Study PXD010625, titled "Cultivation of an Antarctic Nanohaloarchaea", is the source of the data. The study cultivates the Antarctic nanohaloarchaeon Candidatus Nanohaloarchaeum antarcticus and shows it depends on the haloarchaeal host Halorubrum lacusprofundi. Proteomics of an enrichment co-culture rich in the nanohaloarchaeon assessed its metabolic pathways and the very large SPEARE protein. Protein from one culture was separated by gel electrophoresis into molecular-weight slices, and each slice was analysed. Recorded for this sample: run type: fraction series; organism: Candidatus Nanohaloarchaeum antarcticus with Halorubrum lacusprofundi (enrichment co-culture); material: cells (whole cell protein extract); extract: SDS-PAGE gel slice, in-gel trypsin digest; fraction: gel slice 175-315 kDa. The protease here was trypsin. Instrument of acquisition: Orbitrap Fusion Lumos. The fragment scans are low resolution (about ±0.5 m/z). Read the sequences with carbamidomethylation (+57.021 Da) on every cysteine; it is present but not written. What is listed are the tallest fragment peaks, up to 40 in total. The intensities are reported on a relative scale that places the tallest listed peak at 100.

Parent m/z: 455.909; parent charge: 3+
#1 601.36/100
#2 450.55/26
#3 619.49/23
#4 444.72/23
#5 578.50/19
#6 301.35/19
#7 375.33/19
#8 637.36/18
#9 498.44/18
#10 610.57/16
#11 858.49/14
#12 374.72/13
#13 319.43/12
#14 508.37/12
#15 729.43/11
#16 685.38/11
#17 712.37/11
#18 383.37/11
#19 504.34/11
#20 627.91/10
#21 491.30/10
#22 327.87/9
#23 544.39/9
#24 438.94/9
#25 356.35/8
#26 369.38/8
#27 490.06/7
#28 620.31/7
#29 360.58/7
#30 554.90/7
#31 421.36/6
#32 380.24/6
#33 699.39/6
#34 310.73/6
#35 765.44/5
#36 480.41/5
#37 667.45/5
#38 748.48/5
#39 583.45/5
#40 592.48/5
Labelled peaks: y5^2+ (301.35) | b5^2+ (319.43) | y6-H2O^2+ (356.35) | y3 (375.33) | b6^2+ (383.37) | a4 (480.41) | b4-NH3 (491.30) | y8^2+ (498.44) | y4 (504.34) | b4 (508.37) | y9^2+ (554.90) | y5-H2O (583.45) | y5 (601.36) | y10^2+ (619.49) | b5 (637.36) | y6-NH3 (712.37) | y6 (729.43) | b6-NH3 (748.48) | b6 (765.44) | y7 (858.49)
Peptide call: KEIHEQPESLR (near certain)
Modifications: none; Chemical formula: C58H96N18O20; Calculated mass: 1364.7048 Da; Explained intensity: 61%; Cleavages seen: 8 of 10; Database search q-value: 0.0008; Neutral mass: 1364.705 Da; Residues the ladder does not order: S9-R11